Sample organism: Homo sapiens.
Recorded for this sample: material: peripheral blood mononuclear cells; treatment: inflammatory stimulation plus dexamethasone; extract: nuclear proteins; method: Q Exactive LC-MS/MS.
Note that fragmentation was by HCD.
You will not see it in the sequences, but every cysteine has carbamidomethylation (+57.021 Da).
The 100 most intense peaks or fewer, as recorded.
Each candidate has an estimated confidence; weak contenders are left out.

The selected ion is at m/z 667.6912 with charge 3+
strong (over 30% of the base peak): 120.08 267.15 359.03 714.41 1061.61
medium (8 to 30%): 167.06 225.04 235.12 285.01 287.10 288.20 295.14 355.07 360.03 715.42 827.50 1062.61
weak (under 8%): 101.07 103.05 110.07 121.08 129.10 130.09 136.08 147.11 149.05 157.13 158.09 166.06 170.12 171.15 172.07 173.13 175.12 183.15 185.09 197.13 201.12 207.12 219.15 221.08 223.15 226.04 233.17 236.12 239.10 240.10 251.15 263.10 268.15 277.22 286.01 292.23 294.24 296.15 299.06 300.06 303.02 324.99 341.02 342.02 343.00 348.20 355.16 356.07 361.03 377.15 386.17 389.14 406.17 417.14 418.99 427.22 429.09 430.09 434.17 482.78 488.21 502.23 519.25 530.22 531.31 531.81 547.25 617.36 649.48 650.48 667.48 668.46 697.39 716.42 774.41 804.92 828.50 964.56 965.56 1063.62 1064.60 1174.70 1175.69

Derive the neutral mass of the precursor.
With 1.00728 as the proton mass, (m/z − 1.00728) × 3 = 2000.052 Da.

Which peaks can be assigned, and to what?
175.12 y1 | 288.20 y2 | 617.36 y5 | 714.41 y6 | 827.50 y7 | 964.56 y8 | 482.78 y8 2+ | 1061.61 y9 | 531.31 y9 2+ | 1174.70 y10 | 295.14 b2 | 158.09 y1-NH3 | 697.39 y6-NH3 | 267.15 a2 | 172.07 internal GN | 173.13 internal SL-CO | 185.09 internal PS | 201.12 internal SL | 207.12 internal PH-CO | 223.15 internal HL-CO | 235.12 internal PH | 251.15 internal HL | 263.10 internal DF | 287.10 internal GND | 348.20 internal LPH | 377.15 internal NDF | 386.17 internal VGND | 427.22 internal PSLE | 434.17 internal GNDF | 110.07 H immonium | 120.08 F immonium | 121.08 F immonium 13C | 236.12 internal PH 13C | 268.15 a2 13C | 296.15 b2 13C | 531.81 y9 2+ 13C | 715.42 y6 13C | 716.42 y6 13C2 | 828.50 y7 13C | 965.56 y8 13C | 1062.61 y9 13C | 1063.62 y9 13C2 | 1175.69 y10 13C

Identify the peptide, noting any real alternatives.
FFVGNDFLPHLPSLEIR (0.99)

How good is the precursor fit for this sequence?
theoretical_mz=667.6913; error=-0.1 ppm.

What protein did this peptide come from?
5'-3' exoribonuclease 2 (XRN2, Q9H0D6), residues 340 to 356.

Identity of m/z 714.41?
What appears at m/z 714.41 is y6, namely the last 6 residues (PSLEIR), charge 1+.

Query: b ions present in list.
b2.